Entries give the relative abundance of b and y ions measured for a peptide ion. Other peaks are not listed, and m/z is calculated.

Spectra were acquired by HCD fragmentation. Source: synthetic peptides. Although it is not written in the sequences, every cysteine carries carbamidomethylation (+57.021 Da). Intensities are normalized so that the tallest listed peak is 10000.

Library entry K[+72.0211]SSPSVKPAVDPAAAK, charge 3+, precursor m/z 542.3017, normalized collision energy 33
147.113|1738 (y1)
218.150|1387 (y2)
229.142|97 (y5++)
288.155|2365 (b2)
289.187|1004 (y3)
360.224|116 (y4)
375.187|3357 (b3)
420.235|3555 (y9++)
457.277|9395 (y5)
472.240|146 (b4)
484.282|1066 (y10++)
559.272|454 (b5)
572.304|1329 (y6)
577.332|244 (y12++)
584.814|559 (b11++)
625.859|1799 (y13++)
658.341|558 (b6)
669.375|1949 (y14++)
671.372|1650 (y7)
704.378|202 (b14++)
712.891|1982 (y15++)
742.409|2057 (y8)
786.436|119 (b7)
839.462|10000 (y9)
967.557|1212 (y10)
1066.625|190 (y11)
1153.658|294 (y12)
1168.621|237 (b11)

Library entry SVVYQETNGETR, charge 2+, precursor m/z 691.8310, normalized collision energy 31
175.119|1785 (y1)
187.108|10000 (b2)
276.167|1688 (y2)
286.176|5205 (b3)
339.164|8 (y6++)
405.209|291 (y3)
449.239|655 (b4)
462.231|1375 (y4)
467.715|442 (y8++)
549.247|567 (y9++)
576.274|1610 (y5)
598.781|47 (y10++)
677.321|3650 (y6)
806.364|5381 (y7)
921.431|36 (b8)
934.422|5479 (y8)
978.453|20 (b9)
1097.486|6177 (y9)
1196.554|1615 (y10)

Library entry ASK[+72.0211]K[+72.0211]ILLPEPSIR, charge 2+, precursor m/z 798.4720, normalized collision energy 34
159.076|117 (b2)
175.119|1390 (y1)
288.203|253 (y2)
359.193|1299 (b3)
472.288|3372 (y4)
559.309|1802 (b4)
672.393|1167 (b5)
698.383|10000 (y6)
785.477|525 (b6)
811.467|4380 (y7)
924.551|6797 (y8)
1037.635|5303 (y9)
1237.751|2416 (y10)

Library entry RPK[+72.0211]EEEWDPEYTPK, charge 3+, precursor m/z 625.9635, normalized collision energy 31
147.113|4219 (y1)
244.166|3508 (y2)
254.161|1759 (b2)
345.213|1914 (y3)
356.685|232 (b5++)
367.690|7026 (y6++)
454.277|2334 (b3)
508.277|1996 (y4)
518.243|708 (y8++)
582.764|280 (y9++)
583.320|1903 (b4)
637.319|2607 (y5)
712.362|5044 (b5)
734.372|10000 (y6)
841.405|9077 (b6)
849.399|2471 (y7)
865.389|310 (b13++)
1027.484|820 (b7)
1035.478|258 (y8)
1142.511|1400 (b8)
1164.521|51 (y9)

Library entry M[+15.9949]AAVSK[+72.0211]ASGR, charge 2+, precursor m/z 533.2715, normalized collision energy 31
175.119|7754 (y1)
219.080|7056 (b2)
232.140|1650 (y2)
290.117|3569 (b3)
319.172|801 (y3)
339.182|693 (y6++)
374.189|202 (b7++)
388.717|189 (y7++)
389.185|771 (b4)
390.210|2119 (y4)
476.217|391 (b5)
590.326|888 (y5)
676.333|475 (b6)
677.358|10000 (y6)
776.426|5615 (y7)
847.463|4597 (y8)
918.500|1532 (y9)

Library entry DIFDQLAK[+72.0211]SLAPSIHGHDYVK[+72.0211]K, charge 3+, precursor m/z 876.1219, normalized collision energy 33
147.113|1400 (y1)
229.118|5347 (b2)
347.229|4688 (y2)
376.187|1542 (b3)
446.297|936 (y3)
491.214|1310 (b4)
528.267|901 (y8++)
584.809|446 (y9++)
609.361|1763 (y4)
619.272|1362 (b5)
628.325|742 (y10++)
676.852|5679 (y11++)
686.361|245 (b12++)
712.370|3721 (y12++)
724.388|978 (y5)
732.356|1299 (b6)
768.912|1007 (y13++)
803.393|532 (b7)
812.428|3943 (y14++)
854.949|1532 (b15++)
861.446|1346 (y6)
912.486|3684 (y15++)
918.468|3525 (y7)
948.005|2949 (y16++)
1004.547|1710 (y17++)
1055.527|3596 (y8)
1068.576|519 (y18++)
1126.089|901 (y19++)
1168.611|576 (y9)
1199.624|375 (y20++)
1255.643|665 (y10)
1352.696|10000 (y11)
1423.733|2537 (y12)
1536.817|721 (y13)
1623.849|1464 (y14)

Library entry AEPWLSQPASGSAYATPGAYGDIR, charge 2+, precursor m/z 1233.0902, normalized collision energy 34
175.119|2401 (y1)
201.087|602 (b2)
288.203|10000 (y2)
298.140|614 (b3)
460.251|483 (y4)
484.219|809 (b4)
597.303|983 (b5)
623.315|437 (y5)
848.426|4524 (y8)
949.474|1100 (y9)
1020.511|1360 (y10)
1183.574|743 (y11)
1254.611|461 (y12)
1341.643|571 (y13)
1398.665|748 (y14)
1485.697|1056 (y15)
1653.787|7026 (y17)
1781.845|446 (y18)
1868.877|1289 (y19)

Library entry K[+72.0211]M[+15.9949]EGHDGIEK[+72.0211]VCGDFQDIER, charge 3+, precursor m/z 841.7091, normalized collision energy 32
175.119|5400 (y1)
304.162|1957 (y2)
348.159|121 (b2)
417.246|3132 (y3)
422.169|1302 (b7++)
532.273|3425 (y4)
534.223|1212 (b4)
543.232|1693 (b9++)
619.777|695 (y10++)
643.290|3770 (b10++)
660.331|1382 (y5)
671.282|839 (b5)
786.309|1076 (b6)
801.350|737 (b13++)
807.400|10000 (y6)
843.330|2113 (b7)
858.864|790 (b14++)
922.427|4282 (y7)
926.923|285 (y15++)
956.414|4902 (b8)
979.448|9238 (y8)
1023.963|264 (y17++)
1085.457|6138 (b9)
1285.573|3601 (b10)
1384.641|1450 (b11)

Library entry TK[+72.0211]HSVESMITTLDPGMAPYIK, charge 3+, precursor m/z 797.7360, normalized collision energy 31
147.113|2629 (y1)
260.197|1091 (y2)
390.210|1351 (y7++)
421.206|1942 (b7++)
438.736|2065 (y8++)
439.230|1776 (b3)
520.313|4719 (y4)
526.262|1595 (b4)
591.350|1107 (y5)
625.330|1111 (b5)
644.316|1307 (b11++)
722.391|909 (y6)
754.373|657 (b6)
779.412|813 (y7)
835.409|1313 (b15++)
876.465|10000 (y8)
972.445|5088 (b8)
991.492|4006 (y9)
1085.530|3167 (b9)
1104.576|792 (y10)
1205.623|2815 (y11)
1306.671|2783 (y12)

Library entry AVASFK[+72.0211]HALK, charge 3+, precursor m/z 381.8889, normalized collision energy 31
147.113|3936 (y1)
166.121|16 (y3++)
171.113|5396 (b2)
242.150|397 (b3)
260.197|1549 (y2)
329.182|180 (b4)
331.234|893 (y3)
334.708|396 (y5++)
407.216|86 (b7++)
408.242|3442 (y6++)
451.758|4731 (y7++)
468.293|2283 (y4)
487.277|10000 (y8++)
536.811|515 (y9++)
668.409|1886 (y5)
813.425|137 (b7)
815.477|2285 (y6)
902.509|742 (y7)
973.547|52 (y8)

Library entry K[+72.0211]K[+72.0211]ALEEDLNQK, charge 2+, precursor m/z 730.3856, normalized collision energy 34
147.113|10000 (y1)
389.214|3262 (y3)
401.239|4795 (b2)
472.277|4558 (b3)
502.298|2338 (y4)
617.325|2627 (y5)
746.368|2932 (y6)
875.411|1548 (y7)
1059.532|7139 (y9)
1259.648|1815 (y10)
1313.658|2175 (b10)

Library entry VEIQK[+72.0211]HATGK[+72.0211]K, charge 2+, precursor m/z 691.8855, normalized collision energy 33
147.113|3171 (y1)
229.118|10000 (b2)
342.202|1488 (b3)
347.229|1508 (y2)
404.250|2551 (y3)
457.259|873 (y7++)
470.261|492 (b4)
505.298|3203 (y4)
521.288|1049 (y8++)
576.335|4402 (y5)
577.830|6567 (y9++)
642.351|2515 (y10++)
670.377|1005 (b5)
713.394|8115 (y6)
807.436|1134 (b6)
878.473|1247 (b7)
913.510|6792 (y7)
979.521|721 (b8)
1036.542|766 (b9)
1041.569|4358 (y8)
1154.653|4312 (y9)
1236.658|1506 (b10)
1283.695|685 (y10)

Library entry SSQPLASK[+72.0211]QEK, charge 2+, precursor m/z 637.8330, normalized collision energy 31
147.113|764 (y1)
175.071|984 (b2)
276.155|389 (y2)
303.130|594 (b3)
381.703|57 (y6++)
400.183|402 (b4)
404.214|425 (y3)
436.230|46 (b8++)
438.245|364 (y7++)
486.772|2615 (y8++)
500.259|5 (b9++)
513.267|122 (b5)
550.801|83 (y9++)
584.304|131 (b6)
604.330|1003 (y4)
671.336|56 (b7)
691.362|2527 (y5)
762.399|3667 (y6)
871.452|11 (b8)
875.483|1240 (y7)
972.536|10000 (y8)
1100.595|66 (y9)